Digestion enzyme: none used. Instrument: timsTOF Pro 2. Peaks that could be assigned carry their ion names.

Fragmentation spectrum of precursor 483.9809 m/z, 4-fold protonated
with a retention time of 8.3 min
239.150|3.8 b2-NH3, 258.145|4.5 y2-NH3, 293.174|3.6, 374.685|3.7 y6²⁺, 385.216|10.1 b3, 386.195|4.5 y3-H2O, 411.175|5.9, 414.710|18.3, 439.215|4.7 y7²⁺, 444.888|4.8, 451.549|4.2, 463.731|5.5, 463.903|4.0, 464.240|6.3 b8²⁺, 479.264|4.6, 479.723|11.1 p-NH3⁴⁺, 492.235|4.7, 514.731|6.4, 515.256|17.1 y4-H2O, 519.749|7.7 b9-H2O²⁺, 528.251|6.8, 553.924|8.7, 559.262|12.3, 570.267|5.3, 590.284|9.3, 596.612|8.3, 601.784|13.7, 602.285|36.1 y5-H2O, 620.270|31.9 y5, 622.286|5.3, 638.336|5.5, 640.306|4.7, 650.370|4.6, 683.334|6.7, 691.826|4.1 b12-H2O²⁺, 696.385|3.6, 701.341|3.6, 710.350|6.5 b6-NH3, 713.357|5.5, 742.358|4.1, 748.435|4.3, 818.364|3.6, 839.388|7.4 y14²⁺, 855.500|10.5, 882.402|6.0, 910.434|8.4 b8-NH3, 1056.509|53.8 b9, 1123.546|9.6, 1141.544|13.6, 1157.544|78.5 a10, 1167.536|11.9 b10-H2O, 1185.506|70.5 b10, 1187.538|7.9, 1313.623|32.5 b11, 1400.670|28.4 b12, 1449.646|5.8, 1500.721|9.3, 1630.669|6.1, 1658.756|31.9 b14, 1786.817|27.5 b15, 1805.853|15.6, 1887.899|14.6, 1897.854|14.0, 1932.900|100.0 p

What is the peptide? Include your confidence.
VREARDEAEEKSEEKQ (confidence 0.99)

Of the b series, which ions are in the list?
b3, b8, b9, b10, b11, b12, b14 and b15.

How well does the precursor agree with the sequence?
The calculated m/z equals 483.9869; accordingly, the error equals -12.4 ppm.

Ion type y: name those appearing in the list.
y5, y6, y7 and y14.